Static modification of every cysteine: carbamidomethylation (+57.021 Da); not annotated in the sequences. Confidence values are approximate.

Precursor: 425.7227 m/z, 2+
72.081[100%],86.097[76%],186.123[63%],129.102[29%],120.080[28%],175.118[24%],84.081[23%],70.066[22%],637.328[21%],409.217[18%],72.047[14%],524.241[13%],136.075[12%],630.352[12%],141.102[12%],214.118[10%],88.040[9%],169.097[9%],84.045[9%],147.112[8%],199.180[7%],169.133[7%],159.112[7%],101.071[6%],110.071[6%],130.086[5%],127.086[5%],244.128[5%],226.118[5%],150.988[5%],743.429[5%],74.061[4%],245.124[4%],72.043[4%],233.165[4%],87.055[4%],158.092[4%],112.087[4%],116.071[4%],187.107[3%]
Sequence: NVIDFSR, probability 0.98
Elemental formula: C37H59N11O12
Mass error: -4.3 ppm
Intensity explained: 62%
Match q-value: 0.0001
Taxon: Nitrospira moscoviensis
Precursor neutral mass: 849.431 Da
Matched peaks:
y1 175.118
y3 409.217
y4 524.241
y5 637.328
b2 214.118
y1-NH3 158.092
y2-NH3 245.124
a1 87.055
a2 186.123
Imm-V 72.081
Imm-L/I 86.097
Imm-D 88.040
Imm-R-NH3 112.087
Imm-F 120.080

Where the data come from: The biological source of the sample is Nitrospira moscoviensis. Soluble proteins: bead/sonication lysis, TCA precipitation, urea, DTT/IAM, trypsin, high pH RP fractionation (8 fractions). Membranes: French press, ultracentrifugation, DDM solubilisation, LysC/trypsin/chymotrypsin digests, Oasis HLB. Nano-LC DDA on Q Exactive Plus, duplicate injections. Conditions of this sample: run type: fraction series; strain: M-1; genome: NZ_CP011801.1; material: cells; medium: NOB mineral salts medium with nitrite; setting: membrane bioreactor, steady state; extract: soluble protein fraction, high pH reversed-phase fractionated; fraction: high pH fraction 4. For digestion, trypsin was used.